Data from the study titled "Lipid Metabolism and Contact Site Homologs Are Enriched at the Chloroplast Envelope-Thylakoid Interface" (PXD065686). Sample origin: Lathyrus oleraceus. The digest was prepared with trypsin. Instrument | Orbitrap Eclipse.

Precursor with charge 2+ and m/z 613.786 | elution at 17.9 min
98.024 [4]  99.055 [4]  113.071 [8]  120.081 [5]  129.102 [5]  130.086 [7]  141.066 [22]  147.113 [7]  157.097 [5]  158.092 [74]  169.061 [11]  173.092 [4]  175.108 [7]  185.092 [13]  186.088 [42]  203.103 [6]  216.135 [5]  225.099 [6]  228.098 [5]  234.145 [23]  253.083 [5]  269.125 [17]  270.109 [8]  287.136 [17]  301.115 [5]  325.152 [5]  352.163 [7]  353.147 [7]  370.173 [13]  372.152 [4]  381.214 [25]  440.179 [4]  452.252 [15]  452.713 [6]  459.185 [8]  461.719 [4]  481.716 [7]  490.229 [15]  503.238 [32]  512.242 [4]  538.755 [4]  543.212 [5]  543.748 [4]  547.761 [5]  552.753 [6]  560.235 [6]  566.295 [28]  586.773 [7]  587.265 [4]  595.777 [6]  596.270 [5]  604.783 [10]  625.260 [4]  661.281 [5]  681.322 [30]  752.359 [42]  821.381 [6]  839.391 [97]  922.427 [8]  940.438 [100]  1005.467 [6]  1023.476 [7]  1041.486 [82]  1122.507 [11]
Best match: NATTSADNAFSK, probability 99%
Modified residues: none | Calculated monoisotopic mass: 1225.5575 Da | Explained intensity: 77% | Backbone bonds with an ion: 10 of 11 | Protein: Rhodanese domain-containing protein (KIW84_052980, A0A9D4WRC5) | Taxon: Pisum sativum
Peak identities: 147.113 = y1 | 234.145 = y2 | 381.214 = y3 | 452.252 = y4 | 566.295 = y5 | 681.322 = y6 | 752.359 = y7 | 839.391 = y8 | 940.438 = y9 | 1041.486 = y10 | 186.088 = b2 | 287.136 = b3 | 661.281 = b7 | 129.102 = y1-H2O | 130.086 = y1-NH3 | 216.135 = y2-H2O | 821.381 = y8-H2O | 922.427 = y9-H2O | 461.719 = y9-H2O++ | 1023.476 = y10-H2O | 512.242 = y10-H2O++ | 547.761 = y11-H2O++ | 169.061 = b2-NH3 | 269.125 = b3-H2O | 270.109 = b3-NH3 | 370.173 = b4-H2O | 158.092 = a2 | 604.783 = precursor-H2O++ | 173.092 = int(AT) | 175.108 = int(TT-CO) | 185.092 = int(TT-H2O) | 203.103 = int(TT) | 301.115 = int(ADN) | 372.152 = int(ADNA) | 120.081 = imm(F)